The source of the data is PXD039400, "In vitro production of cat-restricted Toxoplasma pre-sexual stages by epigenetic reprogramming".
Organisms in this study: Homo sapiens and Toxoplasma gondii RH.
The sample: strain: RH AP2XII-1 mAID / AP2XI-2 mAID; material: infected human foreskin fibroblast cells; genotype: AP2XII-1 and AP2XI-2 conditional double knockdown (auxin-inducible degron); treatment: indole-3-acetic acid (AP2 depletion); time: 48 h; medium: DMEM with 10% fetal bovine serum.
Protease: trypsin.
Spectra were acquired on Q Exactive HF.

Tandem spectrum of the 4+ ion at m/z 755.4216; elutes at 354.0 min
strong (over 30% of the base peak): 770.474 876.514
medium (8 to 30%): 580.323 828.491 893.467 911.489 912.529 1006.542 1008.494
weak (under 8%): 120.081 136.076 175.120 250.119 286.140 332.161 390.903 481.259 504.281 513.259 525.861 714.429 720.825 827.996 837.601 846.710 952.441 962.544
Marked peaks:
y1: 175.120
y7: 837.601
y9 2+: 525.861
y13 2+: 770.474
y14 2+: 827.996
y15 2+: 876.514
y17 2+: 962.544
b4: 481.259
b5: 580.323
b8: 911.489
b8-H2O: 893.467
internal PST: 286.140
internal PFS: 332.161
F immonium: 120.081
Best match: FPHVVPFSPSTAPDLFNDGRPLLILLR
Confidence: highly likely
Modified residues: none; Molecular formula: C143H220N36O36; Bonds covered: 10 of 26; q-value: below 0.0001; Residues the ladder does not order: F1-V4, P6-S8, P9-S10, T11-A12, L15-D18, G19-R20, P21-L26